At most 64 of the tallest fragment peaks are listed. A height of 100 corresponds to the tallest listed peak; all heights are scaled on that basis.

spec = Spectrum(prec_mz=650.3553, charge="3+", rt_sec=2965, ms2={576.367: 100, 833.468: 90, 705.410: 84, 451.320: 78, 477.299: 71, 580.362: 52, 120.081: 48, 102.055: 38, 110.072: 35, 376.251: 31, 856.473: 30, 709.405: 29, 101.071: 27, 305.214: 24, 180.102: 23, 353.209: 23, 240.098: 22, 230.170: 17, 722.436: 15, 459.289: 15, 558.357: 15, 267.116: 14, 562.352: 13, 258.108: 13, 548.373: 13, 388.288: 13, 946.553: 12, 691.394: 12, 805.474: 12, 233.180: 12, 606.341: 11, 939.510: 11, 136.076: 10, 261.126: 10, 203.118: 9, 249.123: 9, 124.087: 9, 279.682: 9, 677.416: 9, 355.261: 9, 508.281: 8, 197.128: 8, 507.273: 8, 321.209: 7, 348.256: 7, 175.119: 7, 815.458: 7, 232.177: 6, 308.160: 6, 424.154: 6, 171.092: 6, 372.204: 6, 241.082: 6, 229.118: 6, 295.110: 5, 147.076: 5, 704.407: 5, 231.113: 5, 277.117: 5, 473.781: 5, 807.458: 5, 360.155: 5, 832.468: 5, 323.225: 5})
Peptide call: [TMTpro]-ATVEQLM[Oxidation]FEEK[TMTpro]
ID confidence: confident
Modified residues: a TMTpro tag on the N-terminus, oxidation on M7 and a TMTpro tag on K11
Chemical formula: C74[13C]14H143N15[15N]4O27S
Mass error: -1.6 ppm
Intensity explained: 75%
Protein match: Rab GTPase-binding effector protein 1 (RABEP1, Q15276)
Protein positions: 791-801
Neutral mass: 1948.044 Da
Fragment ions: imm(Q) (101.071); imm(E) (102.055); imm(F) (120.081); internal-VE (229.118); internal-EQ-18 (240.098); internal-FE-28 (249.123); internal-EQ (258.108); internal-LM[Oxidation] (261.126); internal-M[Oxidation]F-28 (267.116); internal-FE (277.117); internal-M[Oxidation]F (295.110); tag ion (305.214); a1 (348.256); b1 (376.251); internal-M[Oxidation]FE (424.154); y1 (451.320); b2-18 (459.289); b2 (477.299); a3 (548.373); b3-18 (558.357); y2-18 (562.352); b3 (576.367); y2 (580.362); a4 (677.416); y3-18 (691.394); b4 (705.410); y3 (709.405); a5 (805.474); b5-18 (815.458); b5 (833.468); y4 (856.473); y5-64 (939.510); b6 (946.553)

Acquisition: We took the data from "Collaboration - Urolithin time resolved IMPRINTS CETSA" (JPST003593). Taxon: Homo sapiens. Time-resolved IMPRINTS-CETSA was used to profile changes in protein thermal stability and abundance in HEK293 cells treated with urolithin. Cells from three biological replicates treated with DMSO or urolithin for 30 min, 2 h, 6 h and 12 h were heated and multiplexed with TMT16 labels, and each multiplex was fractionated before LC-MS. Sample conditions: strain: HEK293; material: cells; fraction: 8. The peptides come from proteins digested with trypsin. Note that the data were acquired on Q Exactive with HCD fragmentation.